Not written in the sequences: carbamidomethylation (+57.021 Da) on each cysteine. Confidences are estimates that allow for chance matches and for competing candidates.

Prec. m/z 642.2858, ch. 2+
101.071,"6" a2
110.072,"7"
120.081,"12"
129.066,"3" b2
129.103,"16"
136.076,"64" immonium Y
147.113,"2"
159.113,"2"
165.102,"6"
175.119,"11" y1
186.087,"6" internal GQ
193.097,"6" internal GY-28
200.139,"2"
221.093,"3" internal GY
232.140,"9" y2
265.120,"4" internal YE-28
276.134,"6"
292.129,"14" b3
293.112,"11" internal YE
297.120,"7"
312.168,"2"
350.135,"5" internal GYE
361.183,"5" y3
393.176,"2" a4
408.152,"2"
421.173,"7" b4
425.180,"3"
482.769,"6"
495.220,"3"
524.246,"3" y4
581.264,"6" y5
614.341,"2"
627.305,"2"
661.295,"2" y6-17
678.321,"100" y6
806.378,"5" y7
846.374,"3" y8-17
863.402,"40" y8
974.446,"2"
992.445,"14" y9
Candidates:
1. AGYEGQPGYEGR - confident, 99%
Modified residues: none; Elemental formula: C55H78N16O20; Precursor error: -0.6 ppm; Matched intensity: 80%; Backbone bonds with an ion: 10 of 11; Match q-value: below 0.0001; Protein: Aminotransferase (dapC, Q0RCS6); Position in protein: 488-499; Measured neutral mass: 1282.557 Da; Order not fixed by the main ion series: A1-G2

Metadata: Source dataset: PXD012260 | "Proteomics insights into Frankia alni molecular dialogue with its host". The sample was sourced from Frankia alni ACN14a. The sample: strain: ACN14a. Proteolytic enzyme: trypsin. MS instrument: Q Exactive.